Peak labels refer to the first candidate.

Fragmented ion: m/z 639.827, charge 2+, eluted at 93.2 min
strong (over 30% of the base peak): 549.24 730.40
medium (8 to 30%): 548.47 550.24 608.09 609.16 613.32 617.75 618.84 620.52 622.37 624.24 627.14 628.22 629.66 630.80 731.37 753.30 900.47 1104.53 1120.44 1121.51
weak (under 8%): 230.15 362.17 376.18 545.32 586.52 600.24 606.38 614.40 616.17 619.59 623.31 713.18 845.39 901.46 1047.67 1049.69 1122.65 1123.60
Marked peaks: 730.40 y6, 845.39 y7 +D, 549.24 b3 +(tmt)-GFD, 606.38 b4 +G, 753.30 b5 +F, 900.47 b6 +F, 1047.67 b7 +F, 1104.53 b8 +G, 362.17 y3-NH3, 630.80 p-H2O^2+, 550.24 b3 iso1, 731.37 y6 iso1, 901.46 b6 iso1
Leading candidate: (tmt)-GFDGFFFGR
Est. probability: 99%
Modifications: a TMT 6/10/11-plex tag on the N-terminus
Intensity explained: 51%
Bond coverage: 7 of 8
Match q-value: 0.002
Protein match: Lysosomal alpha-mannosidase (MAN2B1, O00754)
Residues: 212-220
Protein's organism: Homo sapiens
Neutral mass: 1277.639 Da
Stretches of unproven order: G1-F2

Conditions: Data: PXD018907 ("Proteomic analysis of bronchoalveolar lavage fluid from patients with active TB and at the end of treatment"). The sample was prepared from Homo sapiens. Experimental condition: material: bronchoalveolar lavage fluid supernatant; mixed groups: active TB pretreatment and end of treatment in one TMT set; extract: albumin and IgG depleted, C18 StageTip fractionated peptides; fraction: fraction 7. The proteins underwent trypsin digestion. The measurements used Orbitrap Fusion Lumos as the mass spectrometer and CID for fragmentation. Fragment masses are of low resolution, good to about 0.5 m/z.